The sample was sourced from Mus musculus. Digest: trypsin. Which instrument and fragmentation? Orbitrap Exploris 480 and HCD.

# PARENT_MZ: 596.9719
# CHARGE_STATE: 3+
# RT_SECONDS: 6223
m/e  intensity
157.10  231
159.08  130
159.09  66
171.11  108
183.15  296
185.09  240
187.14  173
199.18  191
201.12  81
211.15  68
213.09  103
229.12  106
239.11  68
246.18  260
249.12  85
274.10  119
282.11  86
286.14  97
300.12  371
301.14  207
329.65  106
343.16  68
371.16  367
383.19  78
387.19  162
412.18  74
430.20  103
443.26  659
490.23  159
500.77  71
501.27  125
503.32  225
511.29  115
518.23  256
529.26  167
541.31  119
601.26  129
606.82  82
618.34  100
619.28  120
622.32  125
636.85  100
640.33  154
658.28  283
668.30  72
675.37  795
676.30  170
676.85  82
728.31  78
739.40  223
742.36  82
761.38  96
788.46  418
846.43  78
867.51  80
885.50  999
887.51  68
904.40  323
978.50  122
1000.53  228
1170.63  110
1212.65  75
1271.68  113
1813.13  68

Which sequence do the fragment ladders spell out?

Charge 3+ and m/z 596.9719 put the neutral mass of the precursor at 1787.894 Da.

y-ion ladder, read starting at the C-terminus, from H2O plus a proton (19.018):
y2 246.18: +227.16 = a gap that could be K + V
y4 503.32: +257.14 = a gap that could be E + K, or R + T
y5 618.34: +115.02 = D
y6 675.37: +57.03 = G
y7 788.46: +113.09 = L/I
y8 885.50: +97.04 = P
y9 1000.53: +115.03 = D
y11 1170.63: +170.10 = a gap that could be A + V, or G + L/I
y12 1271.68: +101.05 = T
From the final y ion to the full peptide (MH+): 517.22 = an unresolved gap

Here is the b series, read from the N-terminus and starting from a proton (1.007):
b2 185.09: +184.08 = a gap that could be P + S
b3 300.12: +115.03 = D
b4 371.16: +71.04 = A
b5 518.23: +147.07 = F
b6 619.28: +101.05 = T
b7 676.30: +57.02 = G
b9 904.40: +228.10 = a gap that could be D + L/I, or E + V, or M + P, or N + N

Joining the ladders at b 676.30 and y 1000.53: 113.08 = L/I

What the steps support is <gap 184.08>DAFTGLDPLGD<gap 257.14><gap 227.16>; they leave the rest open. I and L are not distinguished.

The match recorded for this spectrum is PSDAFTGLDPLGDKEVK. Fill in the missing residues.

184.08 Da is PS, whose residues add up to 184.085.
257.14 Da is KE, whose residues add up to 257.138.
227.16 Da is VK, whose residues add up to 227.163.
Whole peptide: calculated 1787.894 Da, measured 1787.894.

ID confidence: 0.99
Fragment matches:
y2 246.18
y4 503.32
y5 618.34
y6 675.37
y7 788.46
y8 885.50
y8^2 443.26
y9 1000.53
y9^2 500.77
y11 1170.63
y12 1271.68
y16^2 846.43
b2 185.09
b3 300.12
b4 371.16
b5 518.23
b6 619.28
b7 676.30
b9 904.40
b3-H2O 282.11
b6-H2O 601.26
b7-H2O 658.28
a2 157.10
a4 343.16
a5 490.23
internal TG 159.08
internal GL 171.11
internal PL-CO 183.15
internal LD-CO 201.12
internal PL 211.15
internal DP 213.09
internal LD 229.12
internal FT 249.12
internal SDA 274.10
internal GLD 286.14
internal GLDP 383.19
internal TGLD 387.19
internal GDKE 430.20
internal PLGDK 511.29